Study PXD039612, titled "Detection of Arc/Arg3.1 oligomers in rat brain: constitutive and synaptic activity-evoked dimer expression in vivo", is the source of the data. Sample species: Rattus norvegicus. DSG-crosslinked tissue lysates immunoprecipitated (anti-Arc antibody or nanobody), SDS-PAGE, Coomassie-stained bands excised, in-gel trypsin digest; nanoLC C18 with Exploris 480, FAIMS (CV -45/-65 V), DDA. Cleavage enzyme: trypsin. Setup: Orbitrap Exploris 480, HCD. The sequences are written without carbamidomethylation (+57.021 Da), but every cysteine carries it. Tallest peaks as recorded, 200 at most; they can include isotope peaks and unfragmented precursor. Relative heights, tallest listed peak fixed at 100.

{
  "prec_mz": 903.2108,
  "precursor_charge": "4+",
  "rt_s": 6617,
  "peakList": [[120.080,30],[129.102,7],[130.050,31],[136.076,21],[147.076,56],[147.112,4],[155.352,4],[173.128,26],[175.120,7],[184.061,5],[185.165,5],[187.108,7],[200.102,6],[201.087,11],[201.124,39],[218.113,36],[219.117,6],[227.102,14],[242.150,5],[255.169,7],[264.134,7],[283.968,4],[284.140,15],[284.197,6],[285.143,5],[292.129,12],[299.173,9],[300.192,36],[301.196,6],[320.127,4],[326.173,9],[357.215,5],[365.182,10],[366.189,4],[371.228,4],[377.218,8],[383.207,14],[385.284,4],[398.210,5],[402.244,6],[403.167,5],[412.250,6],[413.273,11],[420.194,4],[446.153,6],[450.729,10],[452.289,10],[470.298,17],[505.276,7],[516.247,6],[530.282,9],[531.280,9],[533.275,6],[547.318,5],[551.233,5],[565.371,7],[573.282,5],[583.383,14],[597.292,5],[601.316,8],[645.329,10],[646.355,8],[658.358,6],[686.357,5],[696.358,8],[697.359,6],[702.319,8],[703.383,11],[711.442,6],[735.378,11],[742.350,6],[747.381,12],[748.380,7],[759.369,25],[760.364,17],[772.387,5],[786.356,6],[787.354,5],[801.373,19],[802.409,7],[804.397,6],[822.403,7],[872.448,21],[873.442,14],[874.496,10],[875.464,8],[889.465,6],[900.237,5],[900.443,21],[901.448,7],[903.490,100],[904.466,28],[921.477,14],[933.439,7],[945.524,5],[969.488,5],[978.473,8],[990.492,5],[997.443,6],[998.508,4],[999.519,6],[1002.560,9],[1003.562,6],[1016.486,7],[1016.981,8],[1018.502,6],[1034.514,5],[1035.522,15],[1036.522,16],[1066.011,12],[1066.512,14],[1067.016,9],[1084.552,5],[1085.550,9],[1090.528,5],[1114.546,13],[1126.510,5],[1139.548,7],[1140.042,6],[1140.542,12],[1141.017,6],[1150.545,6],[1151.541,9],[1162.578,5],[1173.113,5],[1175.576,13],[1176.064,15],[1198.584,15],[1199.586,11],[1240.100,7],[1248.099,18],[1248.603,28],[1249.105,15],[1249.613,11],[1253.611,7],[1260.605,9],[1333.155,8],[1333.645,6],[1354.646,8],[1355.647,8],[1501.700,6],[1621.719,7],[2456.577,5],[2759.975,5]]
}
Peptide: SLVIGLQYAGIPSVNSLHSVYNFCDKPWVFAQ
Estimated probability: 0.99
Modifications: only the fixed ones
Molecular formula: C168H249N41O46S
Monoisotopic mass: 3608.8126 Da
Error: +0.4 ppm
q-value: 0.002
From protein: Synapsin-1 (Syn1, P09951)
Position in protein: 200-231
Species: Rattus norvegicus
Measured neutral mass: 3608.814 Da
Cleavage: one end was not made by the enzyme
Explained peaks: 147.076 is y1 +Q; 218.113 is y2 +A; 365.182 is y3 +F; 747.381 is y6 +PWV; 990.492 is y8 +DK; 1150.545 is y9 +C; 1248.099 is y21++; 1333.155 is y23++ +GI; 201.124 is b2 +SL; 300.192 is b3 +V; 413.273 is b4 +I; 470.298 is b5 +G; 583.383 is b6 +L; 711.442 is b7 +Q; 874.496 is b8 +Y; 1002.560 is b10 +AG; 130.050 is y1-NH3; 200.102 is y2-H2O; 201.087 is y2-NH3; 452.289 is b5-H2O; 565.371 is b6-H2O; 173.128 is a2; 385.284 is a4; 242.150 is int AGI; 284.197 is int IGL; 292.129 is int YAG; 299.173 is int GLQ; 383.207 is int PWV; 601.316 is int PWVFA; 120.080 is immonium F; 136.076 is immonium Y; 219.117 is y2 M+1; 301.196 is b3 M+1; 748.380 is y6 M+1; 1003.562 is b10 M+1; 1248.603 is y21++ M+1; 1249.105 is y21++ M+2; 1249.613 is y21++ M+3